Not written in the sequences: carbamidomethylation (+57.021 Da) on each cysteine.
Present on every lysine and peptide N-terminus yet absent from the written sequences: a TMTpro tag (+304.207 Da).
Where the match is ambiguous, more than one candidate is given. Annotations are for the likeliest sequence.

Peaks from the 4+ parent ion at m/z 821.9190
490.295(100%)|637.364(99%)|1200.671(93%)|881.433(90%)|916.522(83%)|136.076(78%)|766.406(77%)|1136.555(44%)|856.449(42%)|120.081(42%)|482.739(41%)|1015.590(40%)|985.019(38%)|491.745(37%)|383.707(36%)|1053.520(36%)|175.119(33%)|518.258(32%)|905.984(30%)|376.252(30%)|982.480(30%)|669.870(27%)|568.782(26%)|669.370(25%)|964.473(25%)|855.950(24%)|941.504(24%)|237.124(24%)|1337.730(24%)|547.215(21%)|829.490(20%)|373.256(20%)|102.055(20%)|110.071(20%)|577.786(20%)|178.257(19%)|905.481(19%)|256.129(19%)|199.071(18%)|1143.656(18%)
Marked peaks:
ion	m/z
y1+ +R	175.119
y3+ +VV	373.256
y8+	829.490
y9+ +S	916.522
y10+ +V	1015.590
y11+ +Q	1143.656
y12+ +G	1200.671
y13+ +H	1337.730
y13++	669.370
y17++	855.950
y18++ +V	905.481
b1+ +A	376.252
b2+ +N	490.295
b3+ +F	637.364
b4+ +E	766.406
b5+ +D	881.433
b6+ +T	982.480
b7+ +A	1053.520
b6-H2O+	964.473
b8-H2O+	1136.555
imm E	102.055
imm H	110.071
imm F	120.081
imm Y	136.076
y13++ M+1	669.870
y17++ M+1	856.449
y18++ M+1	905.984
Best hit: ANFEDTATYSAVATNSHGQVSTNAAVVVR - 99%
Modified residues: only the fixed ones; Calculated mass: 3283.6394 Da; Error: +2.3 ppm; Share of listed intensity explained: 77%; Bonds covered: 17 of 28; Protein match: Myomesin 2 (Myom2, Q14BI5); Protein positions: 219-247; Protein's organism: Mus musculus; Residues whose order the peaks leave open: T8-A11, A13-S16, T22-V26

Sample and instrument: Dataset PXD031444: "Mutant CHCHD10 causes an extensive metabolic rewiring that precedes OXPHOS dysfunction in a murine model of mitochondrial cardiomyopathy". The sample was taken from Mus musculus. Recorded for this sample: material: heart. Protease: trypsin. Instrument and fragmentation method: Orbitrap Fusion Lumos, HCD.